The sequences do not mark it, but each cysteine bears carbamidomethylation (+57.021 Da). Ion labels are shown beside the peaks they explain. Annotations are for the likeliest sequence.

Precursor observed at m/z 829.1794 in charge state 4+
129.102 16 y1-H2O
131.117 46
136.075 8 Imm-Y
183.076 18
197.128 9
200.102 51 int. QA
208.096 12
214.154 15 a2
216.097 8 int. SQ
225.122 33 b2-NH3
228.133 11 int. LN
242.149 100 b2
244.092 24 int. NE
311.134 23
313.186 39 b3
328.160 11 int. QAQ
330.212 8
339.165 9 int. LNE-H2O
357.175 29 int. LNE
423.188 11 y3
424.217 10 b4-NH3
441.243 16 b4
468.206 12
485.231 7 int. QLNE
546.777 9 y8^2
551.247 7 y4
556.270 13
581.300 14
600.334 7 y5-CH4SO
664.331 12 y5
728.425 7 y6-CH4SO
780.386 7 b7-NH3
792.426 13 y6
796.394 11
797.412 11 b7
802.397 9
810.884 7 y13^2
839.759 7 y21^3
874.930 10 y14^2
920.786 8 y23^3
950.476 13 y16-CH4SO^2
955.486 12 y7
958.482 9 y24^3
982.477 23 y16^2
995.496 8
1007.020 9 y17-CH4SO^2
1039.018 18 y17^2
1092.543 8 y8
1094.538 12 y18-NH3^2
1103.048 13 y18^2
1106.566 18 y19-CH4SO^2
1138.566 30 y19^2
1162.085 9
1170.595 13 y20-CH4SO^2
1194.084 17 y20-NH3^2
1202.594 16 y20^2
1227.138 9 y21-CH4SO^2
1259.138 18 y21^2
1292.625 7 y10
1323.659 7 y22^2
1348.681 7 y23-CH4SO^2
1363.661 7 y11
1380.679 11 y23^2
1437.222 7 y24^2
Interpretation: LQAQLNELQAQLSQKEQAAEHYKLQM[Oxidation]EK
Chance of being right: 0.99
Could also be: -
Theoretical neutral mass: 3312.6772 Da
Precursor mass error: +3.4 ppm
Matched intensity: 80%
Backbone bonds with an ion: 21 of 27
Precursor neutral mass: 3312.688 Da

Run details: Source organism: Homo sapiens. Digestion was done with trypsin. Method used for fragmentation: HCD.